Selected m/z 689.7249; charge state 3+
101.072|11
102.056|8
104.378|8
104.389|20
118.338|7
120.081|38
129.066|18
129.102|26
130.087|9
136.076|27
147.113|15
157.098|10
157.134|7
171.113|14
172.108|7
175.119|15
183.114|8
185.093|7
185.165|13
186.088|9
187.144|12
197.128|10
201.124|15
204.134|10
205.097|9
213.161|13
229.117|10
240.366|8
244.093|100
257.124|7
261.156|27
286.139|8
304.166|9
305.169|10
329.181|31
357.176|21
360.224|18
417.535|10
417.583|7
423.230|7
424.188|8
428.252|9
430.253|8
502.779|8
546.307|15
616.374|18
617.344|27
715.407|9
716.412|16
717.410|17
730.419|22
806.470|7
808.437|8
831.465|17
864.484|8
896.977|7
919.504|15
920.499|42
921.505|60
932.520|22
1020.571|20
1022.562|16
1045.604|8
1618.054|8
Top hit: TPAGRPLDLTLTTNGSLLAR
Probability: 0.90
PTMs: none; Precursor mass error: +2.2 ppm; Intensity explained: 21%; Backbone bonds with an ion: 8 of 19; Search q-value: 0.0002; Observed mass: 2066.153 Da
Peak assignments: a(2)+ 171.113, y(1)+ 175.119, b(10)-H2O++ 502.779, y(6)+ 616.374, y(7)+ 730.419, b(8)+ 808.437, y(8)+ 831.465, b(9)+ 921.505, y(9)+ 932.520, b(10)+ 1022.562, y(10)+ 1045.604

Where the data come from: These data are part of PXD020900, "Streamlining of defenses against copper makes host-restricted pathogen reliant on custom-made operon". Organism of origin: Bordetella bronchiseptica. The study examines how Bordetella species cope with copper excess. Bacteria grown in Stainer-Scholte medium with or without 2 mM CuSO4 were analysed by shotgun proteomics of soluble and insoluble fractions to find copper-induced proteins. The sample: material: cells; medium: Stainer-Scholte medium. Proteolytic enzyme: trypsin. The peptides were measured on Q Exactive.